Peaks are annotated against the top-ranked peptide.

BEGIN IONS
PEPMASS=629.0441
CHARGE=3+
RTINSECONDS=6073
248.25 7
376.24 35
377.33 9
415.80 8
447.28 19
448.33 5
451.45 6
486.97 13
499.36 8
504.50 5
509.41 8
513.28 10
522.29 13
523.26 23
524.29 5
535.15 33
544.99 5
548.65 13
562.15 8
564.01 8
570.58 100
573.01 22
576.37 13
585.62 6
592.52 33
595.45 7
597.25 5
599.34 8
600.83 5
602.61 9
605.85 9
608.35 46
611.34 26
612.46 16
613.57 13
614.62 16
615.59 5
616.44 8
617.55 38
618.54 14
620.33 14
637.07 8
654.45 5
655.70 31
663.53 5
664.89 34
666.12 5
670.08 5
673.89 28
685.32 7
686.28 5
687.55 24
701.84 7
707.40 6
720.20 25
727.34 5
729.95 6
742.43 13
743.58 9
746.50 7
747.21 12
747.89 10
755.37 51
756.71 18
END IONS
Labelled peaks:
y1 376.24
y2 447.28
y3 576.37
y8++ 509.41
b7++ 499.36
b8++ 535.15
b9++ 570.58
b11++ 655.70
b12++ 720.20
b5 or b13++ 755.37
y1 iso1 377.33
y2 iso1 448.33
Candidate: [+229.1629]-GQVAK[+42.0106]LEAALGEAK[+229.1629] (confidence 0.99)
Mods: a TMT 6/10/11-plex tag on the N-terminus, acetylation on K5 and a TMT 6/10/11-plex tag on K14
Intensity explained: 34%
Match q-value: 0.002
From protein: Prelamin-A/C (LMNA, P02545)
Position in protein: 167-180
Protein's organism: Homo sapiens
Precursor neutral mass: 1884.110 Da

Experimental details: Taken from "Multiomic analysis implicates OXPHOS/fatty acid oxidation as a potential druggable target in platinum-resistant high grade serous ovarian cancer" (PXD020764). Species: Homo sapiens. The sample: material: cells; health: high grade serous ovarian cancer; extract: acetyl-lysine peptide enrichment (acetylome); multiplexed conditions: cell line pairs (platinum-sensitive and resistant), carboplatin 8 h, 24 h or vehicle, plus bridge channel. The proteins were cleaved with trypsin. The peptide ions were fragmented by CID; the mass spectrometer was Orbitrap Fusion. Fragments were measured at unit resolution, so match them within 0.5 m/z.